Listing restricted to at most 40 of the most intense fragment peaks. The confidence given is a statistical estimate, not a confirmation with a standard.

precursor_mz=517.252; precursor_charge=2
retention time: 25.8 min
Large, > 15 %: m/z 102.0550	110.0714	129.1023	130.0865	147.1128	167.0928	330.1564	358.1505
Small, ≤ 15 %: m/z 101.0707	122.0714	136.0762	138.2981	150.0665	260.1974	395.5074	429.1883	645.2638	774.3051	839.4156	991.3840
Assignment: [Carbamidomethyl]-HYASEEIK
Probability: 0.65
Other possibilities: H[Carbamidomethyl]YASEEIK (prob. 0.25)
The fragments leave the site open.
From protein: Spectrin beta chain, non-erythrocytic 1 (SPTBN1, Q01082)
Protein positions: 1982-1989
Organism: Homo sapiens
Peak assignments (first sequence):
a(1) 167.0928
y(1) 147.1128
y(1)-H2O 129.1023
y(1)-NH3 130.0865
imm(E) 102.0550
a(2) 330.1564
b(2) 358.1505
imm(H) 110.0714
y(2) 260.1974
b(5) 645.2638
b(6) 774.3051
imm(Y) 136.0762
b(3) 429.1883
y(7) 839.4156

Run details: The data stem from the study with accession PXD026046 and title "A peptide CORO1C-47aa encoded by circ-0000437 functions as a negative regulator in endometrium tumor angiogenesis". The specimen is from Homo sapiens. Anti-HA or IgG immunoprecipitates digested to peptides; Easy-nLC 1000 C18 nanoLC, 195 min acetonitrile gradient; LTQ Orbitrap Elite positive mode, data-dependent top-10 HCD MS/MS. Conditions of this sample: strain: Ishikawa; material: cells; treatment: anti-HA immunoprecipitation. Proteins were cut into peptides with trypsin. Fragmentation was carried out by HCD, with LTQ Orbitrap Elite as the instrument.